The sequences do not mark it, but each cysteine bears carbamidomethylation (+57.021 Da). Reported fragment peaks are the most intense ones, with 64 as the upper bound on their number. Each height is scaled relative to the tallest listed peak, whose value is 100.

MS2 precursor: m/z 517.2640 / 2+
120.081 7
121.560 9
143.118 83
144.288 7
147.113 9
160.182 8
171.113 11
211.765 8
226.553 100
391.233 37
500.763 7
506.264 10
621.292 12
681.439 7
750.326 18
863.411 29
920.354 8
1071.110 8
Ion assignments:
147.11 y1 +K
391.23 y3 +PF
506.26 y4 +D
621.29 y5 +D
750.33 y6 +E
863.41 y7 +L
171.11 b2 +GI
143.12 a2
120.08 F immonium
Peptide: GILEDDPFK
How sure: firm
Mods: none; Formula: C47H72N10O16; Calculated monoisotopic mass: 1032.5128 Da; Precursor error: +0.6 ppm; Taxon: Fervidobacterium gondwanense; Observed mass: 1032.513 Da

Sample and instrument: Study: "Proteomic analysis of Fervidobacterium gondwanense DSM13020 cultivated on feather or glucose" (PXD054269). Sample species: Fervidobacterium gondwanense DSM 13020. Conditions of this sample: strain: DSM 13020; genome: CP126501. The proteins had been digested by trypsin. The instrument used was Orbitrap Exploris 480.